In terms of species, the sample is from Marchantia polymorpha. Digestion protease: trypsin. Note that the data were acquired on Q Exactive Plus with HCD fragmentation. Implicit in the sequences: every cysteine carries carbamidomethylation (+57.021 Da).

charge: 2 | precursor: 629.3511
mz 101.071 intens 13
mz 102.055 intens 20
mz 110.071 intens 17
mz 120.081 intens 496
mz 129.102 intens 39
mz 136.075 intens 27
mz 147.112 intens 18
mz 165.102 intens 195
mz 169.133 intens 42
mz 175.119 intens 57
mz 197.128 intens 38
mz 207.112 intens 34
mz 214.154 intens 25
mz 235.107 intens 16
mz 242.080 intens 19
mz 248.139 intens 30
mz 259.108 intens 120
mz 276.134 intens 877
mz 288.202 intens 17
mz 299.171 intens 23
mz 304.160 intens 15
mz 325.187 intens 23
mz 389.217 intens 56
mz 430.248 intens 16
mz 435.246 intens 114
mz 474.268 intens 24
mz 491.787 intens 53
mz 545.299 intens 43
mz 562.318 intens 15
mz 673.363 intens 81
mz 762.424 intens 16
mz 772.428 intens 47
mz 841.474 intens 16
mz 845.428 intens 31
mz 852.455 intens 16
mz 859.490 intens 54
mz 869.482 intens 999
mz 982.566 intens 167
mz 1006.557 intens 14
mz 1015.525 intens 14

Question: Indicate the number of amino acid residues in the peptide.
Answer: 11 residues long.

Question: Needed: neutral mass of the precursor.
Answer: M = (m/z − 1.00728) × 2 = 1256.688 Da.

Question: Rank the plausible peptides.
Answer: FQIPVQAAVER [99%]

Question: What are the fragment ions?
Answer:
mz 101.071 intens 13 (immonium Q)
mz 102.055 intens 20 (immonium E)
mz 110.071 intens 17 (n/a)
mz 120.081 intens 496 (immonium F)
mz 129.102 intens 39 (n/a)
mz 136.075 intens 27 (n/a)
mz 147.112 intens 18 (n/a)
mz 165.102 intens 195 (n/a)
mz 169.133 intens 42 (PV-CO internal)
mz 175.119 intens 57 (y1)
mz 197.128 intens 38 (PV internal)
mz 207.112 intens 34 (n/a)
mz 214.154 intens 25 (n/a)
mz 235.107 intens 16 (n/a)
mz 242.080 intens 19 (n/a)
mz 248.139 intens 30 (a2)
mz 259.108 intens 120 (b2-NH3)
mz 276.134 intens 877 (b2)
mz 288.202 intens 17 (n/a)
mz 299.171 intens 23 (VQA internal)
mz 304.160 intens 15 (y2)
mz 325.187 intens 23 (PVQ internal)
mz 389.217 intens 56 (b3)
mz 430.248 intens 16 (n/a)
mz 435.246 intens 114 (y8^2)
mz 474.268 intens 24 (y4)
mz 491.787 intens 53 (y9^2)
mz 545.299 intens 43 (y5)
mz 562.318 intens 15 (n/a)
mz 673.363 intens 81 (y6)
mz 762.424 intens 16 (n/a)
mz 772.428 intens 47 (y7)
mz 841.474 intens 16 (n/a)
mz 845.428 intens 31 (n/a)
mz 852.455 intens 16 (y8-NH3)
mz 859.490 intens 54 (n/a)
mz 869.482 intens 999 (y8)
mz 982.566 intens 167 (y9)
mz 1006.557 intens 14 (n/a)
mz 1015.525 intens 14 (n/a)